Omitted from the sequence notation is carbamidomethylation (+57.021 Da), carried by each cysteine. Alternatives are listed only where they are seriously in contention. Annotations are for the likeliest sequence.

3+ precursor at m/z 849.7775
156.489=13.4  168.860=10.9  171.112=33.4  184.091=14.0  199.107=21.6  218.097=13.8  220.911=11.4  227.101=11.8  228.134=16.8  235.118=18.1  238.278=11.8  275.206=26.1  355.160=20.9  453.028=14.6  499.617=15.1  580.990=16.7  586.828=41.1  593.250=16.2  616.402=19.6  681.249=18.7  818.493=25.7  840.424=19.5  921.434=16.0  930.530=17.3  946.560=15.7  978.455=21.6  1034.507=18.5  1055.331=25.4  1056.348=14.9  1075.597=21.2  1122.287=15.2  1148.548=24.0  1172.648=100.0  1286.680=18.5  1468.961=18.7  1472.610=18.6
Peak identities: {"275.206": "y2 +KK", "616.402": "y5 +LLD", "818.493": "y7 +TT", "946.560": "y8 +Q", "1075.597": "y9 +E", "1172.648": "y10 +P", "586.828": "y10++", "1286.680": "y11 +N", "171.112": "b2 +AV", "921.434": "b8", "1034.507": "b9 +L", "1148.548": "b10 +N", "199.107": "internal PE-CO", "227.101": "internal PE", "228.134": "internal LN", "355.160": "internal PEQ"}
Proposed peptides:
1. AVYDQKESLNLNPEQTTLLDKK [0.99]
Modifications: none
Molecular formula: C111H183N29O39
Theoretical neutral mass: 2546.3228 Da
Share of listed intensity explained: 57%
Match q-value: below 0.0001
Organism: Flavobacterium johnsoniae
Observed mass: 2546.311 Da

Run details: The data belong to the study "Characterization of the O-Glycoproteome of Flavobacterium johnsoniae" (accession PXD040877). Sample origin: Flavobacterium johnsoniae UW101. Sample details: strain: UW101; extract: SDS-PAGE gel bands, trypsin digest. The proteins underwent trypsin digestion. Spectra were acquired on Orbitrap Fusion Lumos.